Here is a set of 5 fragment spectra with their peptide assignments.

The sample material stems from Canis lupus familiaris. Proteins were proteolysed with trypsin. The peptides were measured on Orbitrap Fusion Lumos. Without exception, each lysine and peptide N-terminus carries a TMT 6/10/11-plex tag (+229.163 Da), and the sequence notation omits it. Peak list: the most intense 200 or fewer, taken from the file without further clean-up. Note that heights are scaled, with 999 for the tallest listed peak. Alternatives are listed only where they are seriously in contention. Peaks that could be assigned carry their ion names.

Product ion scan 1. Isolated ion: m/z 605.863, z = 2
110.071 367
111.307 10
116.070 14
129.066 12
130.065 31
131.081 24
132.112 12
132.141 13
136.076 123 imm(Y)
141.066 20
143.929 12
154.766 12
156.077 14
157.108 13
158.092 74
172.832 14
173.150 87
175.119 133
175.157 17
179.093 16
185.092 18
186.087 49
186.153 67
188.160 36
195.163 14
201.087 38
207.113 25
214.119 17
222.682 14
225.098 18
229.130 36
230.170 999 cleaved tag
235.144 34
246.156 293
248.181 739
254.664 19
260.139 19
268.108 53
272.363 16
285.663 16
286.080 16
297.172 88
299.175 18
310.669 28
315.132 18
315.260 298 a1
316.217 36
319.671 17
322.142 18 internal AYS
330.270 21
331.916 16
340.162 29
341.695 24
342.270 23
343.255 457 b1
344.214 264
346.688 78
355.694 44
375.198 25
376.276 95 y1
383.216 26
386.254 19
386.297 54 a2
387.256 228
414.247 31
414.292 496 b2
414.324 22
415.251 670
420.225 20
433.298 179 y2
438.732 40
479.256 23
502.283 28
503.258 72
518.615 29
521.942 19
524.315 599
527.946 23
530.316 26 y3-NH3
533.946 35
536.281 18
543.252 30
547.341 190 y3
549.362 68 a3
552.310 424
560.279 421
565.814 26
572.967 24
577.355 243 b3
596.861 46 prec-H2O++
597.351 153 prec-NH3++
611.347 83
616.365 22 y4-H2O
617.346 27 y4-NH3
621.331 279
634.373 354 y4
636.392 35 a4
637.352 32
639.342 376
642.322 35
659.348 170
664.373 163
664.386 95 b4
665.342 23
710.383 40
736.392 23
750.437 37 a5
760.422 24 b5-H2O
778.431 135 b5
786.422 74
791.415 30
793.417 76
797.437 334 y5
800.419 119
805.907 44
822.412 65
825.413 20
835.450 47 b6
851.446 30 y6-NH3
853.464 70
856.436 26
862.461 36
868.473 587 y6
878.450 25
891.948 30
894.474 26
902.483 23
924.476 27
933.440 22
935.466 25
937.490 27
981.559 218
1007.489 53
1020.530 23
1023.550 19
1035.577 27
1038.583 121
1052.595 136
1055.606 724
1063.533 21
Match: LAYSNGK 99%

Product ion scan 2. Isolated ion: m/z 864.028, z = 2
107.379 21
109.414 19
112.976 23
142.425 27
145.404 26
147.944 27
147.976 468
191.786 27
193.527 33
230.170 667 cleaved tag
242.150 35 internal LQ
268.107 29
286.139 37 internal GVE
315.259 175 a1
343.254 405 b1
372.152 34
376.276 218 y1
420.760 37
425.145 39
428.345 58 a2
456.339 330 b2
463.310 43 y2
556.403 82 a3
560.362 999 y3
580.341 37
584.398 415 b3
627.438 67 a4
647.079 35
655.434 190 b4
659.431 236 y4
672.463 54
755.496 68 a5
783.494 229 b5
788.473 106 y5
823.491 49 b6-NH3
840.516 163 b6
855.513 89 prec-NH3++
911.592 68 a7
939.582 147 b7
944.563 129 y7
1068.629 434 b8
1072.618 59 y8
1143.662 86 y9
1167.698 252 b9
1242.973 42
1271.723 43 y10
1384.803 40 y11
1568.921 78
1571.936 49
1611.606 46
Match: LLQAQGVEVPSK 99%

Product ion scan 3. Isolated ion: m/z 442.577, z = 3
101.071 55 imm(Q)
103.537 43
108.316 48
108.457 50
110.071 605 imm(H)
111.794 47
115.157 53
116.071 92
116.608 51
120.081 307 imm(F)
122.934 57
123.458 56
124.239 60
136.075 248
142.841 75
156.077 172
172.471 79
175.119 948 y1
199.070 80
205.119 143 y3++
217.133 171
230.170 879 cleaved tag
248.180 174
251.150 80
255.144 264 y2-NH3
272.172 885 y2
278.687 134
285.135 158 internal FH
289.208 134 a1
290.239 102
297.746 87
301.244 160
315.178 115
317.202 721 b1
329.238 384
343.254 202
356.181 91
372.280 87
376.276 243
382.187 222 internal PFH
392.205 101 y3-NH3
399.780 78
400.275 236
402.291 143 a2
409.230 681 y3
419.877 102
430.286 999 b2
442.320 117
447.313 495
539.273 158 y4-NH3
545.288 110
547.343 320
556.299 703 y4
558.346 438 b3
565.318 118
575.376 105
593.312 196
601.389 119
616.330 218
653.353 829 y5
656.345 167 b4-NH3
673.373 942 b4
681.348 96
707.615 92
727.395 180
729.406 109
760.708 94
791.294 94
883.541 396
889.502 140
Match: SLQDPFHPR 99%

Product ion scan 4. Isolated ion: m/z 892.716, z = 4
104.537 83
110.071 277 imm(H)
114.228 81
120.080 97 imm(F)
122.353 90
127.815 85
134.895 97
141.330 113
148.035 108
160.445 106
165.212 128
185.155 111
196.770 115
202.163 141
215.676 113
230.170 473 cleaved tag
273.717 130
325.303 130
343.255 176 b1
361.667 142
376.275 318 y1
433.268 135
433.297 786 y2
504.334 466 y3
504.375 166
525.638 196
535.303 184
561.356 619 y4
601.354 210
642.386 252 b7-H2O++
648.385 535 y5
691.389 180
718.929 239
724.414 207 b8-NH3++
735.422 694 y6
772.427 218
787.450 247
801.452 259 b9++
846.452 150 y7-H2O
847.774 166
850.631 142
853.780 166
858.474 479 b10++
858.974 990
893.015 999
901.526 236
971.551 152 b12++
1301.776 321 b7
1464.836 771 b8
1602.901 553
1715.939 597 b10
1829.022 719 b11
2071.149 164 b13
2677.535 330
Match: LEKEIETYHNLLEGGQEDFESSGAGK 99%

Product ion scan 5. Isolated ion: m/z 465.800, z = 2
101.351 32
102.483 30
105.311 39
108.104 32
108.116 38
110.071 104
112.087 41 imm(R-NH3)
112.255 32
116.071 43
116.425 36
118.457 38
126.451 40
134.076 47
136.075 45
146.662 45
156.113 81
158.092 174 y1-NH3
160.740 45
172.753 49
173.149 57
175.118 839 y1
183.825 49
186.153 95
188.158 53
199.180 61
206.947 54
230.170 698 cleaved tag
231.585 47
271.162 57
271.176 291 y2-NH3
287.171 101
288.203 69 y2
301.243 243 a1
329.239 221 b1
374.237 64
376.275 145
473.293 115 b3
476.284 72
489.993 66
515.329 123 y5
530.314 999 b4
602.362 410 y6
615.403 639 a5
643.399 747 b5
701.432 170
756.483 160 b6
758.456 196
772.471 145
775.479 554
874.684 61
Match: VSGGILR 95%